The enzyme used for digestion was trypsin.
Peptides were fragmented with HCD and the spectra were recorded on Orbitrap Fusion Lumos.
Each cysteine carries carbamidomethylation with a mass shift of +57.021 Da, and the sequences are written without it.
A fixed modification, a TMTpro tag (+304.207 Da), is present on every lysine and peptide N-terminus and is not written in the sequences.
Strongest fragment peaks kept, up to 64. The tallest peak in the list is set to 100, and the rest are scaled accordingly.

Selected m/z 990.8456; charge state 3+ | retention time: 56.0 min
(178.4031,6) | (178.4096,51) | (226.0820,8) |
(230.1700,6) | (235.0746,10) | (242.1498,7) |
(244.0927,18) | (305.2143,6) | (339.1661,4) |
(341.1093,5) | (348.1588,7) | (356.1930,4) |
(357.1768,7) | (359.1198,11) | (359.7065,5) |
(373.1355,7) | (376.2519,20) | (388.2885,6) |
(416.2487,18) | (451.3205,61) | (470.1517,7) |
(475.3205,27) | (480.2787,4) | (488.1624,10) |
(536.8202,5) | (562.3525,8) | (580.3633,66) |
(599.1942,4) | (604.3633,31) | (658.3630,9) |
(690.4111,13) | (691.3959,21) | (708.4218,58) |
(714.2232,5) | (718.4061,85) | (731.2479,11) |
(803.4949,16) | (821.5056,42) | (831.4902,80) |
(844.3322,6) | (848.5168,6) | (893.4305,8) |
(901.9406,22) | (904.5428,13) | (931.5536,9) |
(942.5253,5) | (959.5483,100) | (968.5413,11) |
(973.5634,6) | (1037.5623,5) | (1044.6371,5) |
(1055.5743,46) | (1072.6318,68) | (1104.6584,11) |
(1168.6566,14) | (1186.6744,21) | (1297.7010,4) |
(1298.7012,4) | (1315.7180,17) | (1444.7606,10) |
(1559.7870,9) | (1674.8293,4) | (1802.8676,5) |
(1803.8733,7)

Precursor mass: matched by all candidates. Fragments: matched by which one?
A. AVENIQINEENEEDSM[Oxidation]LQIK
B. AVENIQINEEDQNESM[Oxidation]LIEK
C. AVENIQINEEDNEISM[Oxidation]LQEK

C

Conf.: 99%
Assigned peaks: {"int. EN-H2O": 226.0820, "int. SM[Oxidation]": 235.0746, "int. IQ": 242.1498, "int. EN": 244.0927, "tag ion": 305.2143, "int. ENI-H2O": 339.1661, "int. EDN-H2O": 341.1093, "int. ISM[Oxidation]": 348.1588, "int. NIQ": 356.1930, "int. ENI": 357.1768, "int. EDN": 359.1198, "int. NEE": 373.1355, "b1": 376.2519, "y1": 451.3205, "b2": 475.3205, "int. NEED": 488.1624, "y2-H2O": 562.3525, "y2": 580.3633, "b3": 604.3633, "y3-H2O": 690.4111, "y3-NH3": 691.3959, "y3": 708.4218, "b4": 718.4061, "y4-H2O": 803.4949, "y4": 821.5056, "b5": 831.4902, "y5-CH4SO": 904.5428, "a6": 931.5536, "b6-NH3": 942.5253, "b6": 959.5483, "y5": 968.5413, "y6-H2O": 1037.5623, "a7": 1044.6371, "y6": 1055.5743, "b7": 1072.6318, "y7-CH4SO": 1104.6584, "y7": 1168.6566, "b8": 1186.6744, "y8": 1297.7010, "b9-NH3": 1298.7012, "b9": 1315.7180, "b10": 1444.7606, "b11": 1559.7870, "b13": 1802.8676, "b13 iso1": 1803.8733}